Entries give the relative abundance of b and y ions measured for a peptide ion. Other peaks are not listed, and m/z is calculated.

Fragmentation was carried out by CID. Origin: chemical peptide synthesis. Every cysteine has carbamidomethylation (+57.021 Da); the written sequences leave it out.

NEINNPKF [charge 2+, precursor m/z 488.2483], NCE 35
166.086	35	y1+
244.093	27	b2+
253.142	29	y4++
294.181	11	y2+
357.177	24	b3+
366.706	3	y6++
391.234	100	y3+
405.709	38	b7++
431.227	11	y7++
471.220	47	b4+
505.277	8	y4+
585.263	8	b5+
619.320	23	y5+
682.315	5	b6+
732.404	47	y6+
810.410	23	b7+
861.446	2	y7+

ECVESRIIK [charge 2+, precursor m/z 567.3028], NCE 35
260.197	16	y2+
290.081	23	b2+
308.711	2	y5++
373.281	13	y3+
381.166	9	b6++
389.149	9	b3+
422.766	13	y7++
437.708	20	b7++
494.250	13	b8++
502.781	91	y8++
518.192	7	b4+
529.382	15	y4+
616.414	56	y5+
745.457	72	y6+
761.325	16	b6+
844.525	64	y7+
874.409	52	b7+
987.493	100	b8+
1004.556	2	y8+

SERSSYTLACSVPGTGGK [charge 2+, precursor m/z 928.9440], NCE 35
362.203	5	y4+
373.183	1	b3+
419.225	2	y5+
460.215	1	b4+
498.243	16	b9++
516.278	66	y6+
547.247	2	b5+
615.346	6	y7+
655.824	3	y13++
699.340	3	y14++
702.378	8	y8+
710.310	4	b6+
742.856	3	y15++
748.346	1	b14++
798.870	3	b15++
811.358	5	b7+
820.907	15	y16++
827.380	3	b16++
855.891	5	b17++
862.409	11	y9+
885.428	15	y17++
995.479	13	b9+
1046.530	5	y11+
1147.578	4	y12+
1155.510	7	b10+
1242.542	8	b11+
1310.641	1	y13+
1341.610	100	b12+
1397.673	2	y14+
1438.663	2	b13+
1484.705	2	y15+
1495.685	2	b14+
1596.732	4	b15+
1653.754	3	b16+
1710.775	3	b17+

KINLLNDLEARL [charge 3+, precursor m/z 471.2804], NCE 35
242.186	4	b2+
244.645	3	y4++
288.203	4	y2+
291.702	8	b5++
301.187	11	y5++
348.724	6	b6++
356.229	6	b3+
358.701	11	y6++
359.240	42	y3+
406.237	37	b7++
415.722	16	y7++
462.779	60	b8++
488.283	100	y4+
527.301	20	b9++
528.806	3	y9++
562.819	3	b10++
582.397	12	b5+
585.828	8	y10++
601.367	14	y5+
640.870	38	b11++
642.370	12	y11++
696.440	6	b6+
716.394	7	y6+
811.467	41	b7+
830.437	4	y7+
924.551	3	b8+

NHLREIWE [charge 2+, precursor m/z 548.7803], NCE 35
252.109	24	b2+
325.672	3	b5++
334.140	36	y2+
365.193	10	b3+
382.214	14	b6++
447.224	3	y3+
475.254	100	b7++
491.759	29	y7++
521.294	6	b4+
650.337	6	b5+
732.367	21	y5+
763.421	70	b6+
845.452	40	y6+
949.500	11	b7+

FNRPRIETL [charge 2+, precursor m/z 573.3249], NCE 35
233.150	13	y2+
258.140	8	b4++
262.119	9	b2+
336.190	21	b5++
362.192	4	y3+
364.719	2	y6++
392.732	9	b6++
418.220	27	b3+
442.769	66	y7++
457.254	100	b7++
475.276	7	y4+
499.791	36	y8++
507.778	52	b8++
515.273	3	b4+
631.377	2	y5+
671.374	3	b5+
728.430	82	y6+
884.531	6	y7+
998.574	3	y8+
1014.548	2	b8+

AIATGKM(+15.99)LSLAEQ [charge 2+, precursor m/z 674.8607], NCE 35
256.166	3	b3+
276.119	14	y2+
345.186	1	b7++
347.156	30	y3+
357.213	4	b4+
414.235	2	b5+
460.240	17	y4+
501.786	7	b10++
537.305	27	b11++
542.330	4	b6+
547.272	44	y5+
582.800	33	y11++
601.826	90	b12++
639.342	4	y12++
660.356	5	y6+
689.365	5	b7+
802.449	38	b8+
807.392	4	y7+
889.481	36	b9+
935.487	2	y8+
992.508	10	y9+
1002.565	100	b10+
1073.602	69	b11+
1093.556	8	y10+
1164.593	5	y11+
1202.645	54	b12+

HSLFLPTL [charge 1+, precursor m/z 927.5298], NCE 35
330.202	8	y3+
338.182	3	b3+
443.286	4	y4+
485.251	16	b4+
590.355	1	y5+
598.335	100	b5+
695.388	2	b6+
703.439	2	y6+
796.435	10	b7+

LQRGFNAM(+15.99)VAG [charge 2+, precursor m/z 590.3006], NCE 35
242.150	3	b2+
246.145	3	y3+
393.180	4	y4+
394.214	1	b7++
398.251	5	b3+
455.272	1	b4+
464.217	4	y5+
467.732	26	b8++
469.729	2	y9++
517.266	100	b9++
533.759	2	y10++
552.785	64	b10++
578.260	4	y6+
602.341	7	b5+
716.384	10	b6+
782.350	2	y8+
787.421	10	b7+
934.456	18	b8+
938.451	5	y9+
1033.525	5	b9+

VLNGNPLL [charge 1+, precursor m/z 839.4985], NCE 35
327.203	5	b3+
342.239	33	y3+
384.224	1	b4+
456.282	9	y4+
498.267	100	b5+
513.303	5	y5+
595.320	15	b6+
627.346	27	y6+
708.404	67	b7+
740.430	3	y7+

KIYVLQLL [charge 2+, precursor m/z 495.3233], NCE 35
242.186	6	b2+
245.186	27	y2+
373.245	28	y3+
405.250	6	b3+
429.776	19	b7++
486.329	100	y4+
504.318	18	b4+
585.397	5	y5+
617.402	20	b5+
745.461	32	b6+
748.460	3	y6+
858.545	31	b7+
861.544	4	y7+

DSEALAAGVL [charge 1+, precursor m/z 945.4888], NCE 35
543.350	1	y6+
587.267	4	b6+
658.304	10	b7+
715.326	12	b8+
743.430	3	y8+
814.394	100	b9+